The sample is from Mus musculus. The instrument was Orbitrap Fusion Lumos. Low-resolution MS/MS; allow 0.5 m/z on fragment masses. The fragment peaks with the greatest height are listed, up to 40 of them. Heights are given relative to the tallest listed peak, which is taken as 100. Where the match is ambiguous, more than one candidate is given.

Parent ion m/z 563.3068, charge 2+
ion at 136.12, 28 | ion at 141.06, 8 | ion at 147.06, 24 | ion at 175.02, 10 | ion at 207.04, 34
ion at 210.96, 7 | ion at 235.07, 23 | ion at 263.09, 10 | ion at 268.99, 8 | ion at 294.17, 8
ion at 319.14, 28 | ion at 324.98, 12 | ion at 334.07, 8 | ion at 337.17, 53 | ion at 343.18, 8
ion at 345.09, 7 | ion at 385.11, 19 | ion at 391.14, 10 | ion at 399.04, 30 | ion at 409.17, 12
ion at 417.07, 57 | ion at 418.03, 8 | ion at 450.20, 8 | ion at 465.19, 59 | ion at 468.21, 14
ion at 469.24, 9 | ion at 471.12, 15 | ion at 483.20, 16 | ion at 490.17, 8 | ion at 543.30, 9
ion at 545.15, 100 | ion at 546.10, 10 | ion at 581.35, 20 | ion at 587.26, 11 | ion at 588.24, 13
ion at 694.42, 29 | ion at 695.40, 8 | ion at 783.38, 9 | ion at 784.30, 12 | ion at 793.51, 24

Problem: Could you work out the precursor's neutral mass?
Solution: Take the m/z, subtract 1.00728, multiply what remains by 2, and you get 1124.599 Da.

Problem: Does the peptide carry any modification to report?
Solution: Yes. On the peptide: phosphorylation on T6.

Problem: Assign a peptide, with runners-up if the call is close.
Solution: AYVLIT[+79.9663]PLR 99%

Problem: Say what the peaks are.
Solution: 175.02 (y1), 385.11 (y3), 235.07 (b2), 334.07 (b3), 468.21 (y4-98), 581.35 (y5-98), 694.42 (y6-98), 793.51 (y7-98), 207.04 (a2), 136.12 (Imm-Y), 695.40 (y6-98 isotope)

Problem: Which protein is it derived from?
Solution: Mis18-binding protein 1 (Mis18bp1, Q80WQ8), residues 511 to 519.

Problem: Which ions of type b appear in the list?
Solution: b2 and b3.

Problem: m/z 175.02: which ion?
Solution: For m/z 175.02, the assignment is y1: the last residue (R), charge 1+.